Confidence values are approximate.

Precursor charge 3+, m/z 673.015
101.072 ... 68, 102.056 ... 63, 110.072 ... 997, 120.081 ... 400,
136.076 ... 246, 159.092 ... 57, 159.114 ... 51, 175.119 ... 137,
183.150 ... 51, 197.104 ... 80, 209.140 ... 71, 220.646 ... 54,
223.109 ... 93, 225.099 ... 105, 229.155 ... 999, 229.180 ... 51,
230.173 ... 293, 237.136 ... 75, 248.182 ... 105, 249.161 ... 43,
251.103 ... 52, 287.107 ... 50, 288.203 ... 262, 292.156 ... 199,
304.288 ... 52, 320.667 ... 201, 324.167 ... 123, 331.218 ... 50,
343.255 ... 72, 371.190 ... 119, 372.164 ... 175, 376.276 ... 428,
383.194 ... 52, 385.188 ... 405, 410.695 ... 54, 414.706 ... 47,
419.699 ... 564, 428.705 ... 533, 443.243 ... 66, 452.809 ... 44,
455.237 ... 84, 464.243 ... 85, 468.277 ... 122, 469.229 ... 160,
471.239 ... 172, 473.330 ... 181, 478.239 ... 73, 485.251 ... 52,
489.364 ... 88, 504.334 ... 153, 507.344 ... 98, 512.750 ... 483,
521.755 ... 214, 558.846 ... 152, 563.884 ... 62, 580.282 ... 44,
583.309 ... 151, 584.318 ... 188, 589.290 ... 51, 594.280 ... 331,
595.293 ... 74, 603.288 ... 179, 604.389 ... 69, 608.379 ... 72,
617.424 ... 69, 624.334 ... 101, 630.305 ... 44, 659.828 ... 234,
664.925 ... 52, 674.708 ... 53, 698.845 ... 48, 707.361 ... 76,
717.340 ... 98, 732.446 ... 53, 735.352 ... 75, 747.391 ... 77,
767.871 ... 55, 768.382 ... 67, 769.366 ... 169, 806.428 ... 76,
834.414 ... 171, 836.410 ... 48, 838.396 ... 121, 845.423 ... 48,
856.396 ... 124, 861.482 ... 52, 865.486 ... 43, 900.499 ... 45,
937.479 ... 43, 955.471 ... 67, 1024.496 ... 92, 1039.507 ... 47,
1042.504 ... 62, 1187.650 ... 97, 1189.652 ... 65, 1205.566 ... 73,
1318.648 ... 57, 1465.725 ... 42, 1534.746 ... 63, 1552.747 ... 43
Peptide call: [+229.1629]-THN[+0.9840]GESVSYLFSHVPL [99%]
Modifications: a TMT 6/10/11-plex tag on the N-terminus and deamidation on N3
Elemental formula: C89[13C]4H138N21[15N]O28
Matched intensity: 64%
Bonds covered: 13 of 15
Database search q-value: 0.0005
Neutral mass: 2016.023 Da
Peak assignments: {"102.06": "Imm-E", "110.07": "Imm-H", "120.08": "Imm-F", "136.08": "Imm-Y", "197.10": "internal SH-CO", "209.14": "internal HV-CO", "223.11": "internal SY-CO", "225.10": "internal SH", "229.16": "y(2)", "230.17": "cleaved tag", "237.14": "internal HV", "251.10": "internal SY", "292.16": "b(3)^2+", "320.67": "b(4)^2+", "324.17": "internal SHV", "331.22": "b(1)", "385.19": "b(5)^2+", "419.70": "b(6)-H2O^2+", "428.71": "b(6)^2+", "468.28": "b(2)", "469.23": "b(7)-H2O^2+", "471.24": "internal FSHV", "478.24": "b(7)^2+", "485.25": "internal LFSH", "512.75": "b(8)-H2O^2+", "521.76": "b(8)^2+", "583.31": "b(3)", "594.28": "b(9)-H2O^2+", "603.29": "b(9)^2+", "659.83": "b(10)^2+", "767.87": "b(12)-H2O^2+", "769.37": "b(5)", "836.41": "b(13)-H2O^2+", "838.40": "b(6)-H2O", "856.40": "b(6)", "955.47": "b(7)", "1024.50": "b(8)-H2O", "1042.50": "b(8)", "1205.57": "b(9)", "1318.65": "b(10)", "1465.73": "b(11)", "1534.75": "b(12)-H2O", "1552.75": "b(12)"}

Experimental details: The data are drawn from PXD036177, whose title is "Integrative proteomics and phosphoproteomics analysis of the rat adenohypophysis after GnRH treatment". Taxonomy: Rattus norvegicus. Sample conditions: material: adenohypophysis; multiplexed conditions: negative control and GnRH (gonadorelin) treated. For digestion, trypsin was used. Acquisition details: instrument Q Exactive HF, fragmentation HCD.